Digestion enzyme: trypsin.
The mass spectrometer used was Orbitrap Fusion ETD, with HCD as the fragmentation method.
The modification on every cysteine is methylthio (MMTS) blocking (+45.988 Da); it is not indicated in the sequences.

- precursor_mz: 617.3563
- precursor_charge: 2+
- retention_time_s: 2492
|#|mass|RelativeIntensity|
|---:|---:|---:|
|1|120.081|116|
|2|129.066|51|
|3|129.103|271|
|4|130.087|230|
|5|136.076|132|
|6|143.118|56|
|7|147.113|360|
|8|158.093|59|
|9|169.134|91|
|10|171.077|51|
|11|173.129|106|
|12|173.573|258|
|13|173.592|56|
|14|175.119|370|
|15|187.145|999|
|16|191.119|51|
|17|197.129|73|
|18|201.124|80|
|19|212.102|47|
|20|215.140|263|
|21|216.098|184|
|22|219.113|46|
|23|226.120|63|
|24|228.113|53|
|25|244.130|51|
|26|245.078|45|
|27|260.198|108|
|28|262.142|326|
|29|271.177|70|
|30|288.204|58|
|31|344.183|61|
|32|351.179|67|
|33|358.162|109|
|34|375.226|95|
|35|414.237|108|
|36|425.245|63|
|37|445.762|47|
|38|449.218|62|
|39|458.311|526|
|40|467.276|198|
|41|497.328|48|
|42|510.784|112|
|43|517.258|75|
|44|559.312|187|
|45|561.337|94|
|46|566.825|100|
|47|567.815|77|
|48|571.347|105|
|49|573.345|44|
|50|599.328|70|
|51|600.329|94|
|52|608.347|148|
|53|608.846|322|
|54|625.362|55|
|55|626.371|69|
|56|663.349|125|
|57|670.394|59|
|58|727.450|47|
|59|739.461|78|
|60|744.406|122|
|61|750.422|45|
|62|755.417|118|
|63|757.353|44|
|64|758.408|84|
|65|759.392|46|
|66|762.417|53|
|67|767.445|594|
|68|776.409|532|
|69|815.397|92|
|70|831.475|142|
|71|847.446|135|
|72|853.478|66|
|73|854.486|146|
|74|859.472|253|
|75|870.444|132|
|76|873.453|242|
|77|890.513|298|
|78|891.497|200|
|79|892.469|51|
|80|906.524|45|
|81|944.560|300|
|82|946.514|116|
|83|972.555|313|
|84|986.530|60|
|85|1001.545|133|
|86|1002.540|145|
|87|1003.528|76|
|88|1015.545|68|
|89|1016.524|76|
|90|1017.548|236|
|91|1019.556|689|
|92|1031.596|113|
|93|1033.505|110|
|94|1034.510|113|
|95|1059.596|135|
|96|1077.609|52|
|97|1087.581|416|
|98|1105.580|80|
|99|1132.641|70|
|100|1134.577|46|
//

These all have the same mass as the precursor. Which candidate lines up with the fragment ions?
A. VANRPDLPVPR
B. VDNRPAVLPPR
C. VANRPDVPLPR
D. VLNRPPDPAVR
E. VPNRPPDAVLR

Option E: VPNRPPDAVLR.

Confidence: 99%
Assignments: y1-NH3 = 158.093, a2 = 169.134, y1 = 175.119, b2 = 197.129, y2-NH3 = 271.177, y2 = 288.204, y4 = 458.311, b4 = 467.276, y9-NH3++ = 510.784, y10-NH3++ = 559.312, precursor-NH3++ = 608.846, y6 = 670.394, y7-NH3 = 750.422, y7 = 767.445, b7 = 776.409, b8 = 847.446, y8-NH3 = 906.524, b9 = 946.514, b10 = 1059.596